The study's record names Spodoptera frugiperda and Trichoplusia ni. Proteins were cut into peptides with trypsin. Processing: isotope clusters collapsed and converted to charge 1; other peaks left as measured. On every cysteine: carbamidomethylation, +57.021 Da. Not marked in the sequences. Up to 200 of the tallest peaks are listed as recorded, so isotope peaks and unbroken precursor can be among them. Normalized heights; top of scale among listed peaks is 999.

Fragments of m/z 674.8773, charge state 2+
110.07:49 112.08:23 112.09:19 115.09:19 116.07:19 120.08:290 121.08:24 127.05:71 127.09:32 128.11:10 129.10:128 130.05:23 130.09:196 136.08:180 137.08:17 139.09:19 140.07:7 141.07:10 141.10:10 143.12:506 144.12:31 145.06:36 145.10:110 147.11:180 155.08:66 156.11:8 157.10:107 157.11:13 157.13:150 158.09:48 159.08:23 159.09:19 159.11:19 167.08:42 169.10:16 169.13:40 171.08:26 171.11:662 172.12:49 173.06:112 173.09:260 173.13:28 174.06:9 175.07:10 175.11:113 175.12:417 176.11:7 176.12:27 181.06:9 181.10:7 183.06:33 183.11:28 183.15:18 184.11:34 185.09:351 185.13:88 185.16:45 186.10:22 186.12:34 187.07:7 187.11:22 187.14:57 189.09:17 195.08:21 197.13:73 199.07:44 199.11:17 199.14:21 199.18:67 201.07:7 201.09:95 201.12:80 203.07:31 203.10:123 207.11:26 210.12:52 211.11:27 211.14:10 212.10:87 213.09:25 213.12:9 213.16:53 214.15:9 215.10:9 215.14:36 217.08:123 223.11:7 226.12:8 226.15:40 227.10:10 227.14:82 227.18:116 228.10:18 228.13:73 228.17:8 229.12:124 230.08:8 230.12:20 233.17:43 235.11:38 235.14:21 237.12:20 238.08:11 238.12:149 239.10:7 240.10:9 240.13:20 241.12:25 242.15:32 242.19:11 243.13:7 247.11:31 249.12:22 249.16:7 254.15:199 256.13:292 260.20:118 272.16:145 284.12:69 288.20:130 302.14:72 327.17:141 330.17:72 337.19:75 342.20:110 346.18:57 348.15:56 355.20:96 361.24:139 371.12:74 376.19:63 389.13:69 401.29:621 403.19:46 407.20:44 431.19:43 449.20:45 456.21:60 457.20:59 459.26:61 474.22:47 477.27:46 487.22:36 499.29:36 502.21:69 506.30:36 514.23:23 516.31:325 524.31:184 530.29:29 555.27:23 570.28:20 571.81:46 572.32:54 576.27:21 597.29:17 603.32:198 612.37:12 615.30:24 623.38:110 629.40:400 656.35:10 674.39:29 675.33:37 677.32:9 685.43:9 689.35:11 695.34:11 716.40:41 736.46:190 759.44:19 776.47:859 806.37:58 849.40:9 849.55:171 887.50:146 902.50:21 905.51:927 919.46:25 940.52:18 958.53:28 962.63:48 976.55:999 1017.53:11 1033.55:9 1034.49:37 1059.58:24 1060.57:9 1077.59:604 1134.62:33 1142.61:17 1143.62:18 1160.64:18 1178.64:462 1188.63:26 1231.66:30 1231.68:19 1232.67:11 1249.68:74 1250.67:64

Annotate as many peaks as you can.
175.12 [y1], 288.20 [y2], 401.29 [y3], 516.31 [y4], 629.40 [y5], 776.47 [y6], 905.51 [y7], 976.55 [y8], 1077.59 [y9], 1178.64 [y10], 1249.68 [y11], 171.11 [b2], 272.16 [b3], 157.11 [y1-H2O], 158.09 [y1-NH3], 499.29 [y4-NH3], 612.37 [y5-NH3], 759.44 [y6-NH3], 887.50 [y7-H2O], 958.53 [y8-H2O], 1059.58 [y9-H2O], 1060.57 [y9-NH3], 530.29 [y9-H2O^2], 1160.64 [y10-H2O], 1231.66 [y11-H2O], 254.15 [b3-H2O], 355.20 [b4-H2O], 555.27 [b6-H2O], 143.12 [a2], 145.10 [internal-AT-CO], 155.08 [internal-AT-H2O], 173.09 [internal-AT], 175.11 [internal-TT-CO], 185.09 [internal-TT-H2O], 199.18 [internal-LL-CO], 201.09 [internal-AE], 201.12 [internal-ID-CO], 203.10 [internal-TT], 227.18 [internal-LL], 229.12 [internal-ID], 284.12 [internal-TAE-H2O], 302.14 [internal-TAE], 342.20 [internal-IDL], 348.15 [internal-AEF], 376.19 [internal-FID], 449.20 [internal-TAEF], 112.09 [Imm-R-NH3], 120.08 [Imm-F], 121.08 [Imm-F M+1], 144.12 [a2 M+1], 172.12 [b2 M+1], 176.11 [internal-TT-CO M+1], 176.12 [y1 M+1], 186.10 [internal-TT-H2O M+1], 1232.67 [y11-H2O M+1]

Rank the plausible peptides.
VATTAEFIDLLR [confident]

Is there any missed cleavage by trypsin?
No site was missed.

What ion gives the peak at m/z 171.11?
The peak at m/z 171.11 is b2: the first 2 residues (VA), charge 1+.